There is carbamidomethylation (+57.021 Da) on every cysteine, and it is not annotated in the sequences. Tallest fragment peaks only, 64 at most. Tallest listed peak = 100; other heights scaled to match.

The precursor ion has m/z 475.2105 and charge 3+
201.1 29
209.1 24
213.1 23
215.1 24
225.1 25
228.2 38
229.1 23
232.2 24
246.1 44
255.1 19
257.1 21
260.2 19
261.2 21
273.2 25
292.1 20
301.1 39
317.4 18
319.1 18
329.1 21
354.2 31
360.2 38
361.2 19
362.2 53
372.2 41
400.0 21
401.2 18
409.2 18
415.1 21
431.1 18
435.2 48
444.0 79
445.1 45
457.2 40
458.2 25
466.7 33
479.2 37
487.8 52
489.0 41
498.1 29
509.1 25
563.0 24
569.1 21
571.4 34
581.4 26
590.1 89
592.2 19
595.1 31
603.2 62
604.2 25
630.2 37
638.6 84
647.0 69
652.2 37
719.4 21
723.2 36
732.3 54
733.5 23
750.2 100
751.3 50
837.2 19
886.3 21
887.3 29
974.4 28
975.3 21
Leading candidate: MNGFSHFNEQGR (prob. 0.99)
Mods: none | Molecular formula: C60H86N20O19S | Calculated monoisotopic mass: 1422.6099 Da | Share of listed intensity explained: 35% | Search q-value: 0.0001 | Measured neutral mass: 1422.610 Da
Matched peaks:
y2-NH3	215.1
y2	232.2
b2	246.1
y3	360.2
y7 2+	444.0
y8 2+	487.8
a5	509.1
y10 2+	590.1
y5	603.2
y5 M+1	604.2
y11 2+	647.0
y6	750.2
y6 M+1	751.3
y7	887.3
y8	974.4
y8 M+1	975.3

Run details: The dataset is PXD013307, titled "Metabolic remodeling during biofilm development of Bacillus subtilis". Source organism: Bacillus subtilis subsp. subtilis NCIB 3610 = ATCC 6051 = DSM 10. Conditions of this sample: strain: NCIB 3610; material: pellicle biofilm cells; time: 32 h. The peptides come from proteins digested with trypsin. Fragmentation type: HCD. The fragment scans are low resolution (about ±0.5 m/z).